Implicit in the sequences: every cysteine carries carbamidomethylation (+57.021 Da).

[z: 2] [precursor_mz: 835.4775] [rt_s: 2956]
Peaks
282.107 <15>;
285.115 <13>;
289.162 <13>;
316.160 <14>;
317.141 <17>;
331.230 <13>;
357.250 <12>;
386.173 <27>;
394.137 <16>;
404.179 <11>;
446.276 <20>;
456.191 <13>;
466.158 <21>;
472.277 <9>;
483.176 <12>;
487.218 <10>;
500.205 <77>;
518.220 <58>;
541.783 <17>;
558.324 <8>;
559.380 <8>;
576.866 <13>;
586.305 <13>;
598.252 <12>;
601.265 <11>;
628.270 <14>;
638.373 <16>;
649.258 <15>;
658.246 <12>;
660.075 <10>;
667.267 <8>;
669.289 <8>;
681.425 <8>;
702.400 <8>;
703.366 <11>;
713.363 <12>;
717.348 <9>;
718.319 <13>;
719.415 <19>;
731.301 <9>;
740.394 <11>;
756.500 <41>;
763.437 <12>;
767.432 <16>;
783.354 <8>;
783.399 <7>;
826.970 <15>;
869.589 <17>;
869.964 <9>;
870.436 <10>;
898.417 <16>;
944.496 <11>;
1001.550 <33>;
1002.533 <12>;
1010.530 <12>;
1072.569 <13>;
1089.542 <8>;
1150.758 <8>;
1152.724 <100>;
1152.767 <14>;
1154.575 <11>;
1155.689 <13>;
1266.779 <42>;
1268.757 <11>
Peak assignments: 331.230 y3 +LAK; 756.500 y8; 869.589 y9 +L; 1152.724 y12 +PSV; 576.866 y12^2; 1266.779 y13 +N; 317.141 b3 +TNT; 404.179 b4 +S; 518.220 b5 +N; 719.415 y15-NH3^2; 386.173 b4-H2O; 500.205 b5-H2O; 598.252 b6-NH3; 783.354 b8-H2O; 1010.530 b10-NH3; 826.970 parent-NH3^2
Best hit: TNTSNPSVLIAAGLLAK, 0.75
Measured neutral mass: 1668.940 Da

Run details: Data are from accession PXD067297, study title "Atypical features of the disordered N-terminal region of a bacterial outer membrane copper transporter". The sample under study is from Caulobacter vibrioides NA1000. Sample details: strain: NA1000; medium: PYE. Protease: trypsin. MS instrument: timsTOF Pro.